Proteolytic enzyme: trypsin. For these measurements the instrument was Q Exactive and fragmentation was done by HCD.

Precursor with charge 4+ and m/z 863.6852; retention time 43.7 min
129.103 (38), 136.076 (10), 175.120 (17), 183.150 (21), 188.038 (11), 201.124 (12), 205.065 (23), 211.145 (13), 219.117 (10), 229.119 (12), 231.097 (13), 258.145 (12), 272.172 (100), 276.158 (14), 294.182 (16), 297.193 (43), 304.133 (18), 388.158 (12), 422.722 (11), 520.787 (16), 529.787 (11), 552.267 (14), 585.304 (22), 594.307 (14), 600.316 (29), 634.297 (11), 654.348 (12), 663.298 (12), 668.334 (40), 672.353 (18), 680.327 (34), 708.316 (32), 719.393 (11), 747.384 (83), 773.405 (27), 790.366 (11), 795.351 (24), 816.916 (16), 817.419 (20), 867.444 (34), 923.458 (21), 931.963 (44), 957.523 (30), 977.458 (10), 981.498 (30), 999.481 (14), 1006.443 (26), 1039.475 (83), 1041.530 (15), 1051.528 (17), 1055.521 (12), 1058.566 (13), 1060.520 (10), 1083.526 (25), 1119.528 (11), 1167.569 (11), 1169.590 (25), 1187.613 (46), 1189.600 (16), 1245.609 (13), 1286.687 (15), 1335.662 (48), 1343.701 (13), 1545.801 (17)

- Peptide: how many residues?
  30 residues in total.

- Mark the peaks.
  276.158 y2, 552.267 y4, 680.327 y5, 795.351 y6, 1039.475 y8, 1167.569 y9, 1335.662 y11, 668.334 y11^2, 1545.801 y13, 773.405 y13^2, 816.916 y14^2, 867.444 y15^2, 931.963 y16^2, 981.498 y17^2, 1083.526 y19^2, 600.316 b5, 747.384 b6, 422.722 b7^2, 957.523 b8, 1058.566 b9, 529.787 b9^2, 1187.613 b10, 594.307 b10^2, 1286.687 b11, 1343.701 b12, 672.353 b12^2, 129.103 y1-18, 258.145 y2-18, 663.298 y5-17, 923.458 y16-17^2, 1051.528 y19-64^2, 520.787 b9-18^2, 1169.590 b10-18, 585.304 b10-18^2, 719.393 a6, 183.150 internal-PL-28, 201.124 internal-EV-28, 205.065 internal-GM(ox), 211.145 internal-PL, 229.119 internal-EV, 231.097 internal-TE, 297.193 internal-PAK, 304.133 internal-VGM(ox), 136.076 Y immonium, 817.419 y14^2+i

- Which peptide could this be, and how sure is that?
  * IVSHYFPLTEVGM(ox)VETSPLPAKPFN(deam)QFEEK, probability 0.95

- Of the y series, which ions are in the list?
  y2, y4, y5, y6, y8, y9, y11, y13, y14, y15, y16, y17 and y19.

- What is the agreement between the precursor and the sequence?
  Using the theoretical m/z of 863.6837, one obtains an error of +1.7 ppm.

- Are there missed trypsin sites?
  There are none.